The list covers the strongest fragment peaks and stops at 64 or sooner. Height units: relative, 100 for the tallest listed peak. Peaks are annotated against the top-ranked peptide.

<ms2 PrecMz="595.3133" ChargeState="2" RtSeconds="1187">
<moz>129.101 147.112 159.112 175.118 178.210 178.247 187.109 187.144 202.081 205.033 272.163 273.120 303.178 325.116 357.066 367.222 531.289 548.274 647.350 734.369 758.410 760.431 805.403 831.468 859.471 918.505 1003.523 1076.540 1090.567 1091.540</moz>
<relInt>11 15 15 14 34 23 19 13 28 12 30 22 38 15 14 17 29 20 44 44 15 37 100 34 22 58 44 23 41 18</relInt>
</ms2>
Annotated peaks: {"159.112": "a2", "175.118": "y1", "187.109": "b2", "303.178": "y2", "531.289": "y4", "758.410": "y6", "859.471": "y7", "1003.523": "y9", "1090.567": "y10"}
Possible identities:
#1 VSGSTNILDQR: 99%
Theoretical neutral mass: 1188.6099 Da; Precursor error: +1.8 ppm; Explained intensity: 28%; Bonds covered: 7 of 10; Termini: one end was not made by the enzyme; Stretches of unproven order: G3-S4, N6-I7, L8-D9

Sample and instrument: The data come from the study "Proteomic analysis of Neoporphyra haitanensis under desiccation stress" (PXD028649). Origin (species): Pyropia haitanensis. Conditions of this sample: material: thalli; treatment: desiccation to 5% relative water content. Enzymatic digestion was performed using trypsin. Instrument used: Orbitrap Fusion Lumos. Fragmentation used: HCD.